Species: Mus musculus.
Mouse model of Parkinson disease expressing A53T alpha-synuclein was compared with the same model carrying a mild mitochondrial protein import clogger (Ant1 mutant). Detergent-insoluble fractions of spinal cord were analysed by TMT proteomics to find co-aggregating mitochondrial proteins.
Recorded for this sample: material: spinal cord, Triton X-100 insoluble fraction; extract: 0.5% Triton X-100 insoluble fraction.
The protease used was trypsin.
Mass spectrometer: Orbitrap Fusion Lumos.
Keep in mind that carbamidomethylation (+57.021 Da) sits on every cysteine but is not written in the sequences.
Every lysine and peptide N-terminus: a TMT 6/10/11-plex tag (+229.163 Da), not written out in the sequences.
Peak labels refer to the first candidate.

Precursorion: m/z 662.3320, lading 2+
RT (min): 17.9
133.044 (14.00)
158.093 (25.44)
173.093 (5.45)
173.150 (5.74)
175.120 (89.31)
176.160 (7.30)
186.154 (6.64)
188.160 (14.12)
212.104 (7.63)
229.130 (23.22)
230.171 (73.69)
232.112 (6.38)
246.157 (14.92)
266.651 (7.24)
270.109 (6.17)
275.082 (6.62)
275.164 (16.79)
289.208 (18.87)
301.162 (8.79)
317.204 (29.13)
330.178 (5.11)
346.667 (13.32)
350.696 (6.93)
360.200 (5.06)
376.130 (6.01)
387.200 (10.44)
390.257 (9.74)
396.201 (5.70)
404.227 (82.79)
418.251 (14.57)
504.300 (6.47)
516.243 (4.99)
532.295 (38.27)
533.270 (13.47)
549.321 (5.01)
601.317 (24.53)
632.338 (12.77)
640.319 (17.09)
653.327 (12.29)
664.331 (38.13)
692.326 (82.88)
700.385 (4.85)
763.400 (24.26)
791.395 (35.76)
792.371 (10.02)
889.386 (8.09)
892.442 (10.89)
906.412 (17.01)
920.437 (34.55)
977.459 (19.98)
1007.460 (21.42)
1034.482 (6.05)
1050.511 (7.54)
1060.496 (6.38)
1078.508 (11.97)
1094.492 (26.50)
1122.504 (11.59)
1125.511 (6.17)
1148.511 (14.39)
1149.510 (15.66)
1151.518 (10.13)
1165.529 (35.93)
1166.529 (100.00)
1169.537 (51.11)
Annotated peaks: 175.120 y1 +R; 246.157 y2 +A; 404.227 y4 +GT; 533.270 y5 +E; 632.338 y6 +V; 792.371 y7 +C; 906.412 y8 +N; 1007.460 y9 +T; 317.204 b1 +S; 418.251 b2 +T; 532.295 b3 +N; 692.326 b4 +C; 791.395 b5 +V; 920.437 b6 +E; 977.459 b7 +G; 1078.508 b8 +T; 158.093 y1-NH3; 229.130 y2-NH3; 330.178 y3-NH3; 387.200 y4-NH3; 516.243 y5-NH3; 889.386 y8-NH3; 1060.496 b8-H2O; 289.208 a1; 390.257 a2; 504.300 a3; 664.331 a4; 763.400 a5; 892.442 a6; 1050.511 a8; 653.327 precursor-H2O 2+; 173.093 internal-TA; 275.082 internal-NC; 376.130 internal-TNC; 133.044 imm. C(cam); 230.171 intact tag
Candidate sequences:
1) STNCVEGTAR (near certain, 99%)
Theoretical neutral mass: 1322.6452 Da
Matched intensity: 65%
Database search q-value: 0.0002
Residues whose order the peaks leave open: none